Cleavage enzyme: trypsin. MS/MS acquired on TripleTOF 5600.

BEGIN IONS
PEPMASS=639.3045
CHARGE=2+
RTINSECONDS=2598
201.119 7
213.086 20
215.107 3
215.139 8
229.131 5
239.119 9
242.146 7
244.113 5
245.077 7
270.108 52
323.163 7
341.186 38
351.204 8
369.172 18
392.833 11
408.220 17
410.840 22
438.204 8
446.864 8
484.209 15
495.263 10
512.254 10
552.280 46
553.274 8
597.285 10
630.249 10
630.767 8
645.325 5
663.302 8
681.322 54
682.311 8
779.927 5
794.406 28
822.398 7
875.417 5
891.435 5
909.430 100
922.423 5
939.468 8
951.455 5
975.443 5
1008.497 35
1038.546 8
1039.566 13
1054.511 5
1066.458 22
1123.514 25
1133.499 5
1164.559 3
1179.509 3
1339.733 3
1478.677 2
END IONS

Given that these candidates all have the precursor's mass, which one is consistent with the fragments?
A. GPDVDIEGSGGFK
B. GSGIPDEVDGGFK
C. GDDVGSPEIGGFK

Answer: A

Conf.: 0.99
Ions assigned:
213.086: internal-PD
270.108: b3
351.204: y3
369.172: b4
408.220: y4
484.209: b5
495.263: y5
552.280: y6
597.285: b6
663.302: y7-H2O
681.322: y7
794.406: y8
891.435: y9-H2O
909.430: y9
1008.497: y10
1123.514: y11